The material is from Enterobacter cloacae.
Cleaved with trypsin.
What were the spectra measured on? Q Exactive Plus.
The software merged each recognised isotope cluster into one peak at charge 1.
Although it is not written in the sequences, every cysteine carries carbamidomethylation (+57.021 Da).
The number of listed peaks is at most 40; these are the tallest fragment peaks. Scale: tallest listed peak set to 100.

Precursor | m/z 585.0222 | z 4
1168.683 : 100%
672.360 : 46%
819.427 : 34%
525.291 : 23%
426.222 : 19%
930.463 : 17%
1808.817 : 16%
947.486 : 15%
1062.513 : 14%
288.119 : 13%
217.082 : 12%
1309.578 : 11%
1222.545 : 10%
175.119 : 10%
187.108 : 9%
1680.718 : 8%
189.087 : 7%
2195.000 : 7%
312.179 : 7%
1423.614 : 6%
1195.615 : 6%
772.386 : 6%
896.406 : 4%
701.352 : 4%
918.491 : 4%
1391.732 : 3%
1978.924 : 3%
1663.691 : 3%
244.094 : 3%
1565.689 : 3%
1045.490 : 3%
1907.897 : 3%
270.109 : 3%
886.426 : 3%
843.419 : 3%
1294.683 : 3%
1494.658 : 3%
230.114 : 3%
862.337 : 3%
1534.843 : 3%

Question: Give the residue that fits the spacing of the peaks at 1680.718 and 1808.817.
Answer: Delta = 128.099; match: lysine (K) (residue mass 128.095).

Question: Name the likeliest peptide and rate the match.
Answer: AASEAVKDAANSCDQFFVNHR
Confidence in the match: 99%

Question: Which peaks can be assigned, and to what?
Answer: 175.119: y1, 189.087: int(SE-CO), 217.082: int(SE), 230.114: b3, 244.094: int(DQ), 270.109: int(ASE-H2O), 288.119: int(ASE), 312.179: y2, 426.222: y3, 525.291: y4, 672.360: y5, 772.386: b8, 819.427: y6, 843.419: b9, 896.406: y15-NH3 2+, 930.463: y7-NH3, 947.486: y7, 1045.490: y8-NH3, 1062.513: y8, 1222.545: y9, 1309.578: y10, 1423.614: y11, 1494.658: y12, 1565.689: y13, 1663.691: y14-NH3, 1680.718: y14, 1808.817: y15, 1907.897: y16, 1978.924: y17, 2195.000: y19

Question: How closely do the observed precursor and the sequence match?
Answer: From the calculated m/z, 585.0224, an error of -0.3 ppm follows.

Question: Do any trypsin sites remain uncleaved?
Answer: 1 left uncut: after K7.